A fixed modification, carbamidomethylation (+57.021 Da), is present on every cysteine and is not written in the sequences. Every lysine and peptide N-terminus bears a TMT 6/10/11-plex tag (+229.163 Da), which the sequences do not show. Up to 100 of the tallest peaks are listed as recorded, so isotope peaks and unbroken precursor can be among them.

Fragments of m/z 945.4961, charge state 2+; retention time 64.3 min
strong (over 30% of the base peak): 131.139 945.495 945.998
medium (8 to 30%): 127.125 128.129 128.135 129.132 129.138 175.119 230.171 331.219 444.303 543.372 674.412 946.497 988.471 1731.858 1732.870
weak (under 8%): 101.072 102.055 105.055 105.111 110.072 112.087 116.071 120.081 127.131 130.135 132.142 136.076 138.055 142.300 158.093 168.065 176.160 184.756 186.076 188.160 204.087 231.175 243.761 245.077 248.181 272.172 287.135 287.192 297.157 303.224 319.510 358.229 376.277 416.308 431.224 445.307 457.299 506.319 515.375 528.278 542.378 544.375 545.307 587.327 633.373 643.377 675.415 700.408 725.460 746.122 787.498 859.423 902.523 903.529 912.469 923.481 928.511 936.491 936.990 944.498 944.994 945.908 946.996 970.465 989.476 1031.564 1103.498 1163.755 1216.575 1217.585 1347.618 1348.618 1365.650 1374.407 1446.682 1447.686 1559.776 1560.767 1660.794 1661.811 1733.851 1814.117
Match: TLVMLDEQGEQLER - 99%
Modified residues: only the fixed ones
Elemental formula: C77[13C]4H137N20[15N]O28S
Monoisotopic mass: 1888.9767 Da
Precursor error: +0.5 ppm
Intensity explained: 80%
Backbone bonds with an ion: 9 of 13
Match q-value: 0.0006
Source protein: Multifunctional fusion protein (SNAP25, A0A669D1T2)
Protein's organism: Oreochromis niloticus
Stretches of unproven order: Q8-E10, Q11-E13
Interpreted peaks: 101.072 is imm. Q, 102.055 is imm. E, 112.087 is imm. R-NH3, 127.125 is tag reporter, 127.131 is tag reporter, 128.129 is tag reporter, 128.135 is tag reporter, 129.132 is tag reporter, 129.138 is tag reporter, 130.135 is tag reporter, 131.139 is tag reporter, 132.142 is tag reporter isotope, 158.093 is y1-NH3, 175.119 is y1, 230.171 is cleaved tag, 231.175 is cleaved tag isotope, 245.077 is int(DE), 287.135 is y2-NH3, 303.224 is a1, 331.219 is b1, 416.308 is a2, 444.303 is b2, 445.307 is b2 isotope, 515.375 is a3, 528.278 is y4-NH3, 543.372 is b3, 544.375 is b3 isotope, 545.307 is y4, 674.412 is b4, 675.415 is b4 isotope, 787.498 is b5, 859.423 is y7, 902.523 is b6, 903.529 is b6 isotope, 936.491 is parent-H2O++, 936.990 is parent-H2O++ isotope, 945.495 is parent++, 945.998 is parent++ isotope, 946.497 is parent++ 2nd isotope, 946.996 is parent++ 3rd isotope, 970.465 is y8-H2O, 988.471 is y8, 989.476 is y8 isotope, 1031.564 is b7, 1103.498 is y9, 1216.575 is y10, 1217.585 is y10 isotope, 1347.618 is y11, 1348.618 is y11 isotope, 1446.682 is y12, 1447.686 is y12 isotope, 1559.776 is y13, 1560.767 is y13 isotope

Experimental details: The sample is from Oreochromis niloticus niloticus. Conditions of this sample: fraction: 5. Enzyme: trypsin. MS/MS on Q Exactive, fragmentation by HCD.